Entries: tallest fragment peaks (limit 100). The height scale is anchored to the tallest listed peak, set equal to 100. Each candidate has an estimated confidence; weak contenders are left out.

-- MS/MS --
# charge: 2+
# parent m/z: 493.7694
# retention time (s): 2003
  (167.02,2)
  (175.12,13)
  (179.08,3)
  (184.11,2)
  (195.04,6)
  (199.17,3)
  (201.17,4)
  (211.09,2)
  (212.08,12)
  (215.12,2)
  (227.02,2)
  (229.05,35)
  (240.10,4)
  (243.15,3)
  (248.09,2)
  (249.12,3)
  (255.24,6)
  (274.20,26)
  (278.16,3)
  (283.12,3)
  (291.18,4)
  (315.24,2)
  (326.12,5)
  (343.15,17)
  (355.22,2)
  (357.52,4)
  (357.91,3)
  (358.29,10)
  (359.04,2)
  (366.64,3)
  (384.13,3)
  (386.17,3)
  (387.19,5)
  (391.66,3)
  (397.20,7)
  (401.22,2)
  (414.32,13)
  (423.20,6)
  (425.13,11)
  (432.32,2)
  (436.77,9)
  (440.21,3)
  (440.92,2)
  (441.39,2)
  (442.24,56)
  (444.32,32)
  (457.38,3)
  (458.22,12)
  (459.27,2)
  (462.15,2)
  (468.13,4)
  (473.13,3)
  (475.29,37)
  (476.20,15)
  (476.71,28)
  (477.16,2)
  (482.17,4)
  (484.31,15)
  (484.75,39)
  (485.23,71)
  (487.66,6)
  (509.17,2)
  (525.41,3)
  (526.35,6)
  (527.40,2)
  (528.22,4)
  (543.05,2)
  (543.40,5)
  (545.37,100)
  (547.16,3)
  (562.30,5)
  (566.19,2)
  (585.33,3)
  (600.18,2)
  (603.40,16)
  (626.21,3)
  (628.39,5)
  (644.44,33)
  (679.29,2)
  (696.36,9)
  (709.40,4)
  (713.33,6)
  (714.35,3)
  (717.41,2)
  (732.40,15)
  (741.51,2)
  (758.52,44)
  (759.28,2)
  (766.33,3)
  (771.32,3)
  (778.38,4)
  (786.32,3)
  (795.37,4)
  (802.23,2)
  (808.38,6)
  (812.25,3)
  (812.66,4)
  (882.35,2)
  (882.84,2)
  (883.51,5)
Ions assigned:
| m/z | ion |
|---|---|
| 175.12 | y1 +R |
| 274.20 | y2 +V |
| 444.32 | y4 +GI |
| 545.37 | y5 +T |
| 644.44 | y6 +V |
| 758.52 | y7 +N |
| 436.77 | y8(2+) +N |
| 229.05 | b2 +NN |
| 343.15 | b3 +N |
| 442.24 | b4 +V |
| 713.33 | b7 +TGI |
| 211.09 | b2-18 |
| 212.08 | b2-17 |
| 326.12 | b3-17 |
| 425.13 | b4-17 |
| 696.36 | b7-17 |
| 795.37 | b8-17 |
| 201.17 | a2 |
| 315.24 | a3 |
| 485.23 | parent-18(2+) |
| 714.35 | b7 isotope |
Candidate: NNNVTGIVR [very strong]
Modified residues: none
Precursor mass error: -6.3 ppm
Matched intensity: 54%
Protein's organism: Prymnesium parvum

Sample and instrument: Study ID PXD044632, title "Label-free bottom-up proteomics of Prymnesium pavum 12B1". The sample material stems from Prymnesium parvum. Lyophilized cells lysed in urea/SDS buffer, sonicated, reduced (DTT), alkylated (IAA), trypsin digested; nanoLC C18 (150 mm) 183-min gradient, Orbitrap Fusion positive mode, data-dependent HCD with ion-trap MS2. Conditions of this sample: strain: 12B1; material: lyophilized cell pellet; extract: tryptic peptides (urea/SDS lysate). Digestion protease: trypsin. Acquired on Orbitrap Fusion with CID. Fragment tolerance: 0.5 m/z.